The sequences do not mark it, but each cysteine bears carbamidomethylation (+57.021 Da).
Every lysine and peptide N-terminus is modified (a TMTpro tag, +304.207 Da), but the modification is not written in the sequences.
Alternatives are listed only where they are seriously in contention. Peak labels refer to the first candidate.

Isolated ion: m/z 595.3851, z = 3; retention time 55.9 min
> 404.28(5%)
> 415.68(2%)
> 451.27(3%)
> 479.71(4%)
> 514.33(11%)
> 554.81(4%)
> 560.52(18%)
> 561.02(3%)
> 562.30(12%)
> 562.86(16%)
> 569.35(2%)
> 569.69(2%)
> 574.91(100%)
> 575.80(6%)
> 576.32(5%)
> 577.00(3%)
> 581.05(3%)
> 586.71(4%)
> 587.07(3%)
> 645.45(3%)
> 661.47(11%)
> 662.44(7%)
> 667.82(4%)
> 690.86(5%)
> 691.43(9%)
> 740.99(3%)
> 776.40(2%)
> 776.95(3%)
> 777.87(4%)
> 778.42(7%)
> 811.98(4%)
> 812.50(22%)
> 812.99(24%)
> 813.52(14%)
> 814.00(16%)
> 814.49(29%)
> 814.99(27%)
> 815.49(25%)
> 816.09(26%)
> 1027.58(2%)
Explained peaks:
451.27	y1
661.47	y3
690.86	y7 2+
404.28	b1
691.43	b4
562.30	b5 2+
Assignment: VTEGKPLK (confidence 90%)
Modified residues: only the fixed ones
Monoisotopic mass: 1783.1389 Da
Error: -3.0 ppm
Intensity explained: 10%
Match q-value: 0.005
Organism: Streptomyces formicae
Residues whose order the peaks leave open: T2-G4, P6-L7

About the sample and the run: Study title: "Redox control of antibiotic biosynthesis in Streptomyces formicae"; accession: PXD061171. The sample is from Streptomyces formicae. Conditions of this sample: material: whole-cell biomass; medium: SFM agar; time: 5 days growth. Digestion enzyme: trypsin. Which instrument and fragmentation? Orbitrap Eclipse and CID. Low-resolution MS/MS; allow 0.5 m/z on fragment masses.